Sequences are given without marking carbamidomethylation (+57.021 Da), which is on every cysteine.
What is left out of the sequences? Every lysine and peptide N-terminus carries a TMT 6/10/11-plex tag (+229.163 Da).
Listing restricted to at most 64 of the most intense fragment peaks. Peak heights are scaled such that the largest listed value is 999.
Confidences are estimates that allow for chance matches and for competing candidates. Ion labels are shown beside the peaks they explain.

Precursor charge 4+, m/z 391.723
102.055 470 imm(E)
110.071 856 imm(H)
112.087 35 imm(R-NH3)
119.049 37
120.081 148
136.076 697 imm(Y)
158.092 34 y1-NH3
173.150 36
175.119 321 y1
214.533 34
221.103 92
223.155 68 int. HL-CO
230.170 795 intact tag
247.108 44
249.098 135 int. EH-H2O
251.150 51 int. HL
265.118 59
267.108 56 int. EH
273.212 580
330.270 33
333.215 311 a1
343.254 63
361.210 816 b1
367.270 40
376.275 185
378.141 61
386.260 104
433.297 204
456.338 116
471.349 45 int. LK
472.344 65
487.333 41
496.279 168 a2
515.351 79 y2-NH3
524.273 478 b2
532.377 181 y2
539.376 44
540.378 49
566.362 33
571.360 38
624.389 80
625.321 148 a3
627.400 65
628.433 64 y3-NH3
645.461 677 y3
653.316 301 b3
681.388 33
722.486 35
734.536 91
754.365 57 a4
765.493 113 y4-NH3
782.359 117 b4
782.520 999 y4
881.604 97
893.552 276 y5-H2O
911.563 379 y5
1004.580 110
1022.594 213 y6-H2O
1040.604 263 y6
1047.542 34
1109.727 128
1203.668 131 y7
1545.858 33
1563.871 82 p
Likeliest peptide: MYEEHLKR
Conf.: 0.99
Formula: C64[13C]8H116N16[15N]2O18S | Explained intensity: 77% | Source protein: Enhancer of rudimentary homolog (ERH, P84090) | Protein positions: 35-42 | Organism: Homo sapiens | Observed mass: 1562.863 Da | Order not shown by the fragments: none

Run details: Sample from Homo sapiens. Peptides were generated by digestion with trypsin. Acquired on Q Exactive HF-X. Peaks come from MaxQuant's processed lists, in which most multiply charged fragments are given as 1+.